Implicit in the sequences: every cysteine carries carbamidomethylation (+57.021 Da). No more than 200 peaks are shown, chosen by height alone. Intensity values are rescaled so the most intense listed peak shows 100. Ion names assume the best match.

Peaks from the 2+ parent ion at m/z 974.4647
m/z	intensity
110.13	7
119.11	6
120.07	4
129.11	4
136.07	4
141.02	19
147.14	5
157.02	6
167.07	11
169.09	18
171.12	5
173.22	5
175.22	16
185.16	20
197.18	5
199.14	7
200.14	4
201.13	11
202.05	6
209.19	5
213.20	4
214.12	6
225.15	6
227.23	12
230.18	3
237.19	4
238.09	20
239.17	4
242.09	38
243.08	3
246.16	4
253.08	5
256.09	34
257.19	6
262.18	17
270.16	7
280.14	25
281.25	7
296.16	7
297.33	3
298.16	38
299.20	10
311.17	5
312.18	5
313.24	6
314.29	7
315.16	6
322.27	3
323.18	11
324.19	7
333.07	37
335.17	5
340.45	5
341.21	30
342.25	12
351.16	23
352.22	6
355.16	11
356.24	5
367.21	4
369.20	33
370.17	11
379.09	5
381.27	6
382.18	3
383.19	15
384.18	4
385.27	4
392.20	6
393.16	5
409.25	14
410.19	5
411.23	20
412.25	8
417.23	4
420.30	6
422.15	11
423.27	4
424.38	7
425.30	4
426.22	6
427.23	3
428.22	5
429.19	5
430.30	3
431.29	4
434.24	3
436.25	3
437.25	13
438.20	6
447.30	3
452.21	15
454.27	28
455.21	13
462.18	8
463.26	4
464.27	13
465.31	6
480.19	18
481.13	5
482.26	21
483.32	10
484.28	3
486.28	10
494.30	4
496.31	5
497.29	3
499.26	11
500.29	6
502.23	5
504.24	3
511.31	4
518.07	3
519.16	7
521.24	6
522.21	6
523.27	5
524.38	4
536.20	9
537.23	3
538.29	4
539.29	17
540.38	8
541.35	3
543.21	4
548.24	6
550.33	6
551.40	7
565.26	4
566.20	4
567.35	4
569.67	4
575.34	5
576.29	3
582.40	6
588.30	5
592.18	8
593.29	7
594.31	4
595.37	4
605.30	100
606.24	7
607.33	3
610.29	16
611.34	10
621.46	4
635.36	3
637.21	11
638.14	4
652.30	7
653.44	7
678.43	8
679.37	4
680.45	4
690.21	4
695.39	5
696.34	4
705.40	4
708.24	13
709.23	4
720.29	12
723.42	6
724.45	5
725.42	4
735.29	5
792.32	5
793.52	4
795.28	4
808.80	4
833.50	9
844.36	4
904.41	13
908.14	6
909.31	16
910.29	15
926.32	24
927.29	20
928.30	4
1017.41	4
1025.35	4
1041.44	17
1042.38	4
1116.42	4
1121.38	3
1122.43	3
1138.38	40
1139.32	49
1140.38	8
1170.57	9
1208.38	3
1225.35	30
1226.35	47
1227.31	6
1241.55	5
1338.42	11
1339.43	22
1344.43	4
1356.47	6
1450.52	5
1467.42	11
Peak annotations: {"141.02": "a2", "169.09": "b2", "175.22": "y1", "238.09": "b3-H2O", "256.09": "b3", "335.17": "y2", "341.21": "a4", "351.16": "b4-H2O", "352.22": "b4-H2O isotope", "369.20": "b4", "370.17": "b4 isotope", "422.15": "y3", "423.27": "y3 isotope", "454.27": "a5", "464.27": "b5-H2O", "465.31": "b5-H2O isotope", "482.26": "b5", "519.16": "y4-NH3", "536.20": "y4", "537.23": "y4 isotope", "582.40": "a6", "610.29": "b6", "637.21": "y5", "638.14": "y5 isotope", "695.39": "a7", "705.40": "b7-H2O", "708.24": "y6", "709.23": "y6 isotope", "723.42": "b7", "909.31": "y7-NH3", "926.32": "y7", "1041.44": "y8", "1042.38": "y8 isotope", "1121.38": "y9-NH3", "1138.38": "y9", "1208.38": "y10-NH3", "1225.35": "y10", "1338.42": "y11"}
Rank 1: APSLLQLSPDW(diox)ATNSCR
ID confidence: 0.90
Modifications: dioxidation on W11
Theoretical neutral mass: 1946.9156 Da
Precursor error: -0.4 ppm
Matched intensity: 29%
Cleavages seen: 15 of 16
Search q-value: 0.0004
Order not shown by the fragments: A1-P2

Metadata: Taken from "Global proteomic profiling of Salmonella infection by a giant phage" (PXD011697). Sampled organism(s): Salmonella phage SPN3US. Protein digestion was performed with trypsin. Instrument used: Orbitrap Fusion Lumos. MS2 resolution: low (0.5 m/z tolerance).